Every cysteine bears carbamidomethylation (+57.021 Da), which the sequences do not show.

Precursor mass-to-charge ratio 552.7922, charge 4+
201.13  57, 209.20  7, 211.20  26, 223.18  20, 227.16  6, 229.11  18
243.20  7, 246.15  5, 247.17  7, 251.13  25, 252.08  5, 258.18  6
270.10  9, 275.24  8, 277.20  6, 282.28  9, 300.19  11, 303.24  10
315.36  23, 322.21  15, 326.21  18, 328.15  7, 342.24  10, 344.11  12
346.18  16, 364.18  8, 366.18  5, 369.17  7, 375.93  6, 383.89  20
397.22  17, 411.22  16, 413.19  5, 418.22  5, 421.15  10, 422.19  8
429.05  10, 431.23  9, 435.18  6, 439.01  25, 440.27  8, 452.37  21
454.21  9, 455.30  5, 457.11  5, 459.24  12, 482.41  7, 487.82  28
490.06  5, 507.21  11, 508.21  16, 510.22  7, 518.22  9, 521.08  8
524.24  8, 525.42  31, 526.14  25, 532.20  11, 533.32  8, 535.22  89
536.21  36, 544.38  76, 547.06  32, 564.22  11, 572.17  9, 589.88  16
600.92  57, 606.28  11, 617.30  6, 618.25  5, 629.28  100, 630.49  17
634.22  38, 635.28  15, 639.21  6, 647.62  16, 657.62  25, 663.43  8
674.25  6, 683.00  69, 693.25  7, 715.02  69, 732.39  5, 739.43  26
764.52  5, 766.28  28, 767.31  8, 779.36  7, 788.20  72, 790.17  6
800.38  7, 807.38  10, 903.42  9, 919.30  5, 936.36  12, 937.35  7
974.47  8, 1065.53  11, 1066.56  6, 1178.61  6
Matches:
1) HILGNVPIADLEENEFNRK | near certain
Modified residues: none | Elemental formula: C97H154N28O31 | Theoretical neutral mass: 2207.1335 Da | Mass error: +2.8 ppm | Matched intensity: 35% | From protein: Oligopeptide-binding protein AppA (appA, P42061) | Position in protein: 185-203 | Species: Bacillus subtilis | Neutral mass: 2207.140 Da | Residues the ladder does not order: H1-I2, A9-D10, R18-K19
What each peak is:
209.20: y3²⁺
211.20: b4²⁺
223.18: a2
251.13: b2
303.24: y2
346.18: b3-H2O
364.18: b3
366.18: b7²⁺
421.15: b4
518.22: b5-NH3
535.22: b5
536.21: b5 M+1
564.22: y4
572.17: b11²⁺
589.88: y9²⁺
606.28: a6
617.30: b6-NH3
634.22: b6
635.28: b6 M+1
683.00: y11²⁺
693.25: y5
739.43: y12²⁺
788.20: y13²⁺
807.38: y6
936.36: y7
937.35: y7 M+1
1065.53: y8
1066.56: y8 M+1
1178.61: y9

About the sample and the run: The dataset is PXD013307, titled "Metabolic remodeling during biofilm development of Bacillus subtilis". The material is from Bacillus subtilis subsp. subtilis NCIB 3610 = ATCC 6051 = DSM 10. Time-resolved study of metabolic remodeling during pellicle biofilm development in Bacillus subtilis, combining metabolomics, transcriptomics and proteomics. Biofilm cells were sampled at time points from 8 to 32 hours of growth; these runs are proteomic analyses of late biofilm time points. Experimental condition: strain: NCIB 3610; material: pellicle biofilm cells; time: 28 h. The peptides result from digestion with trypsin. Fragmented using HCD. Fragment tolerance: 0.5 m/z.